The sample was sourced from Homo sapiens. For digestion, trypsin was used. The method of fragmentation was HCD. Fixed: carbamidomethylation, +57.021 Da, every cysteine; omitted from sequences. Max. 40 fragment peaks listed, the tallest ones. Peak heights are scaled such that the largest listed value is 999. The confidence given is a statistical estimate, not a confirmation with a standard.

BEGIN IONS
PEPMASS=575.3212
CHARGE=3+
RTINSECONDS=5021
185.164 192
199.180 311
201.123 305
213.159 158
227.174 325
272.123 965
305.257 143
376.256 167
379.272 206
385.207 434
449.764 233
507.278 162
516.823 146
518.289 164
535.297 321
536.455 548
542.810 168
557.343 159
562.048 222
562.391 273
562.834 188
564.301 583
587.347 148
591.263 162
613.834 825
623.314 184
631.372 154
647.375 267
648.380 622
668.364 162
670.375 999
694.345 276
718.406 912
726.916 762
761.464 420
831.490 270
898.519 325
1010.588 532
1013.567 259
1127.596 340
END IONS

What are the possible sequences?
{"(+43.01)-DILLVNDHLLNFVR": "99%"}

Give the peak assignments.
185.16 = int. LV-CO; 199.18 = int. IL-CO; 213.16 = int. LV; 227.17 = int. IL; 272.12 = b2; 385.21 = b3; 449.76 = y7(2+); 507.28 = y8(2+); 535.30 = y4; 564.30 = y9(2+); 613.83 = y10(2+); 648.38 = y5; 670.38 = y11(2+); 718.41 = y12-NH3(2+); 726.92 = y12(2+); 761.46 = y6; 898.52 = y7; 1127.60 = y9

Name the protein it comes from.
Sister chromatid cohesion protein PDS5 homolog B (PDS5B, Q9NTI5), residues 381 to 394.

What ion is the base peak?
m/z 670.375, ion y11(2+), the last 11 residues (LVNDHLLNFVR), charge 2+.

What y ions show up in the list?
y4, y5, y6, y7, y8, y9, y10, y11 and y12.